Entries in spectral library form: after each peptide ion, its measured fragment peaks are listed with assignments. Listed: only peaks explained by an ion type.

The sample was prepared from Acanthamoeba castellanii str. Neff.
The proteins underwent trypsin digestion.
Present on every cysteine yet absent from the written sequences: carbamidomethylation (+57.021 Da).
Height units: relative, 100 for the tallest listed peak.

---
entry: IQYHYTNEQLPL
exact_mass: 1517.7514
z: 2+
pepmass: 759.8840
mz: [101.071, 102.055, 110.072, 136.076, 211.144, 216.098, 229.155, 242.149, 244.092, 342.238, 514.275, 542.270, 705.335, 806.385, 920.434, 1049.460, 1149.524, 1160.510, 1177.527, 1273.572, 1290.620]
intensity: [5, 5, 9, 14, 2, 3, 100, 4, 2, 2, 3, 7, 11, 5, 5, 19, 2, 4, 40, 3, 19]
ann: ["imm Q", "imm E", "imm H", "imm Y", "y2-H2O", "int(TN)", "y2", "b2", "int(NE)", "y3", "a4", "b4", "b5", "b6", "b7", "b8", "a9", "b9-NH3", "b9", "b10-NH3", "b10"]
Match confidence: 99%

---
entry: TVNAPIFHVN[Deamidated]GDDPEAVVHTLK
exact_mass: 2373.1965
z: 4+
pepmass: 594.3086
mz: [102.056, 110.072, 120.081, 130.087, 147.113, 158.093, 173.129, 186.088, 201.124, 214.119, 227.103, 237.136, 298.140, 315.168, 343.234, 361.245, 495.275, 498.302, 597.372, 696.445, 767.479, 816.408, 896.526, 993.574, 1778.864, 1989.013]
intensity: [5, 14, 20, 5, 11, 28, 100, 10, 28, 4, 8, 4, 4, 8, 5, 5, 8, 16, 17, 11, 24, 6, 7, 45, 11, 34]
ann: ["imm E", "imm H", "imm F", "y1-NH3", "y1", "int(NA-CO)", "a2", "int(NA)", "b2", "int(VN)", "int(PE)", "int(HV)", "b3-NH3", "b3", "y3-H2O", "y3", "int(PIFH)", "y4", "y5", "y6", "y7", "y15(2+)", "y8", "y9", "y16", "y18"]
Match confidence: 90%

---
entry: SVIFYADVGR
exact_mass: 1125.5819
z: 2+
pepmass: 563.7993
mz: [120.081, 136.076, 159.113, 175.119, 187.108, 282.181, 300.191, 331.209, 446.237, 517.273, 680.337, 827.405, 940.489]
intensity: [13, 8, 39, 10, 35, 3, 10, 29, 9, 22, 76, 100, 47]
ann: ["imm F", "imm Y", "a2", "y1", "b2", "b3-H2O", "b3", "y3", "y4", "y5", "y6", "y7", "y8"]
Match confidence: 99%

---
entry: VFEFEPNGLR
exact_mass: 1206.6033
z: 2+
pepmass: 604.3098
mz: [102.054, 120.081, 158.094, 175.119, 212.104, 219.149, 247.144, 249.124, 259.108, 269.125, 277.119, 345.226, 376.188, 424.185, 442.240, 539.294, 556.321, 667.349, 685.367, 832.432, 943.467, 944.456, 961.474, 1108.544]
intensity: [5, 74, 1, 11, 3, 58, 21, 17, 3, 4, 21, 4, 5, 1, 2, 16, 100, 6, 17, 56, 7, 7, 59, 10]
ann: ["imm E", "imm F", "y1-NH3", "y1", "int(PN)", "a2", "b2", "int(FE-CO)", "int(FE-H2O)", "int(PNG)", "int(FE)", "y3", "b3", "int(FEF)", "y4-NH3", "y5-NH3", "y5", "y6-H2O", "y6", "y7", "y8-H2O", "y8-NH3", "y8", "y9"]
Match confidence: 99%